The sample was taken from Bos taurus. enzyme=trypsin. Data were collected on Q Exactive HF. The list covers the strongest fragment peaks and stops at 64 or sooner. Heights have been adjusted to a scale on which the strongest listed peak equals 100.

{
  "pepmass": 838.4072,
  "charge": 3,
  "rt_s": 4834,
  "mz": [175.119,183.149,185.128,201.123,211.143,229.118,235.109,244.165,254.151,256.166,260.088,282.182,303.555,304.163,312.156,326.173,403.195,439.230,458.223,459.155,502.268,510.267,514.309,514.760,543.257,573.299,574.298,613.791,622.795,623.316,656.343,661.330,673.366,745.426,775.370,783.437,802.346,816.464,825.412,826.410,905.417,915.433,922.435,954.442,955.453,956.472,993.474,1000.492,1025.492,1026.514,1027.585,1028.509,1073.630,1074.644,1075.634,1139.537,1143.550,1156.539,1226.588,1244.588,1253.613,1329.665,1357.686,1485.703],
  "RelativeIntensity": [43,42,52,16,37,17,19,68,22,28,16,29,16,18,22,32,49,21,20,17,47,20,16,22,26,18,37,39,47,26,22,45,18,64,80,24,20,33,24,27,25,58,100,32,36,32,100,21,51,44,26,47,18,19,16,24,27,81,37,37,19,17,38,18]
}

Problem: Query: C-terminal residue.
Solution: Arginine (R).

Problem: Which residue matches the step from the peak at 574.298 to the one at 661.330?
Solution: The match is serine (S): gap 87.032, residue mass 87.032.

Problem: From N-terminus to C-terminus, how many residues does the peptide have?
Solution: The peptide has 21 residues.

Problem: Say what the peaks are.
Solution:
m/z 175.12: y1
m/z 304.16: y2
m/z 574.30: y5
m/z 661.33: y6
m/z 775.37: y7
m/z 922.44: y8
m/z 993.47: y9
m/z 1156.54: y10
m/z 1485.70: y13
m/z 802.35: b6
m/z 915.43: b7
m/z 458.22: b7 2+
m/z 1028.51: b8
m/z 514.76: b8 2+
m/z 1143.55: b9
m/z 1244.59: b10
m/z 622.80: b10 2+
m/z 1357.69: b11
m/z 905.42: y8-NH3
m/z 1226.59: b10-H2O
m/z 613.79: b10-H2O 2+
m/z 201.12: internal-ID-CO
m/z 229.12: internal-ID
m/z 235.11: internal-YA

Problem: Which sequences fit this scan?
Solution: DTDRQWLIDTLYAFNSGNVER - 99%
Looks chimeric with: QFGNILILSGDVNLAESDLAYTR/3 at m/z 837.10, with y3 439.23, y4 510.27, b6 673.37, y7 825.41, y9 1025.49